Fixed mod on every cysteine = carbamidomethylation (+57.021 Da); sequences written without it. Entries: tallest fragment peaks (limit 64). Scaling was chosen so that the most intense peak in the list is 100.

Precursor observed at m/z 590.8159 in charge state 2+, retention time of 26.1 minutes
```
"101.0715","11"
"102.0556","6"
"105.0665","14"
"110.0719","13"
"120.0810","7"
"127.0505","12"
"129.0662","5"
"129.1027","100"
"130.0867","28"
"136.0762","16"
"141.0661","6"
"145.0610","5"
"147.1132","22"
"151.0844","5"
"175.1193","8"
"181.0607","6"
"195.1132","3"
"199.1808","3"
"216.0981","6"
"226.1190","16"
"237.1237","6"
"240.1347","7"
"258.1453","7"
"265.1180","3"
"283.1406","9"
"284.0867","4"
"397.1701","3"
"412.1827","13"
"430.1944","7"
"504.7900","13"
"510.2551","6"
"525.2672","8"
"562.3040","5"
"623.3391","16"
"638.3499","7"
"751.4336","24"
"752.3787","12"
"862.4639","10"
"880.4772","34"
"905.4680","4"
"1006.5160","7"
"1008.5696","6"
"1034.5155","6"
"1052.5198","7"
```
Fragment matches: 147.1132 is y1 | 412.1827 is y4 | 525.2672 is y5 | 638.3499 is y6 | 751.4336 is y7 | 880.4772 is y8 | 1008.5696 is y9 | 504.7900 is y9 2+ | 562.3040 is y10 2+ | 430.1944 is b4 | 1034.5155 is b10 | 129.1027 is y1-H2O | 130.0867 is y1-NH3 | 862.4639 is y8-H2O | 283.1406 is b3-H2O | 145.0610 is a2 | 1006.5160 is a10 | 102.0556 is imm(E)
Peptide: GDKELLIGGEK, carrying a sodium ion in place of a proton (+21.982 Da) at an undetermined site
Confidence in the match: good, 90%
Could also be: n/a
Measured neutral mass: 1179.617 Da

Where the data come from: Organism of origin: Equus caballus. The sample: material: synovial fluid; extract: native (no depletion). The proteins underwent trypsin digestion. Source instrument: Q Exactive.